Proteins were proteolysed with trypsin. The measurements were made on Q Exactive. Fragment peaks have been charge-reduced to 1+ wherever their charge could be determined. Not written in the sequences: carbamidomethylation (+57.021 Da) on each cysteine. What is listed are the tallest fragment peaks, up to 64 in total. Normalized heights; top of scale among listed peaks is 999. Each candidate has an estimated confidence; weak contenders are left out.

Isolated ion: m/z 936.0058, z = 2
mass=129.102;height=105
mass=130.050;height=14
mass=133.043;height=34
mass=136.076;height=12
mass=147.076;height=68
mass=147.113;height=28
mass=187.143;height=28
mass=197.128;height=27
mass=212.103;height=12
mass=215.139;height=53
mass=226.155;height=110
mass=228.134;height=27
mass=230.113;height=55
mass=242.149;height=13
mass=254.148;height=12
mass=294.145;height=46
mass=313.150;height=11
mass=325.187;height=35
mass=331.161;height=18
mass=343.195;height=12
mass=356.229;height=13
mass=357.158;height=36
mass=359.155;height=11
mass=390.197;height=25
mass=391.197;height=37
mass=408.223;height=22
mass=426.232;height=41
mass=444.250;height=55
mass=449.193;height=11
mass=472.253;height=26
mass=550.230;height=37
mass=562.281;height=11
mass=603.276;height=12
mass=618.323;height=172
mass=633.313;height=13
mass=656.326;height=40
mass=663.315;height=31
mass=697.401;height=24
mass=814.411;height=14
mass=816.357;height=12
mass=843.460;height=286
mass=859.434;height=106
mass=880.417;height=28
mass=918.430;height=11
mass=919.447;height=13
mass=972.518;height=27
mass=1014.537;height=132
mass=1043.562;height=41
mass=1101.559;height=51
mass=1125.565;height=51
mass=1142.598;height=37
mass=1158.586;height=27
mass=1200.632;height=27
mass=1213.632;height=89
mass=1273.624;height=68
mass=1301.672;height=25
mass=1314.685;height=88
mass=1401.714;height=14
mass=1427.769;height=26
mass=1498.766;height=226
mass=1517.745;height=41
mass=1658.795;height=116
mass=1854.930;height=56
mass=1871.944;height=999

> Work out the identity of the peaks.
130.050 y1-NH3, 147.076 y1, 187.143 a2, 197.128 b2-H2O, 215.139 b2, 228.134 int. GVA, 254.148 int. PGV, 294.145 y2, 313.150 int. TTQ-H2O, 325.187 int. PGVA, 331.161 int. TTQ, 343.195 int. TQL, 426.232 b4-H2O, 444.250 b4, 472.253 int. PGVAF, 618.323 y6, 1014.537 y10, 1125.565 y11-NH3, 1142.598 y11, 1213.632 y12, 1314.685 y13, 1427.769 y14

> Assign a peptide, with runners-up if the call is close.
ITTQLTAQGNPKPGVAFQ
Match probability: 95%

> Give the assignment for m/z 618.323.
m/z 618.323 is labelled y6, which refers to the last 6 residues (PGVAFQ), charge 1+.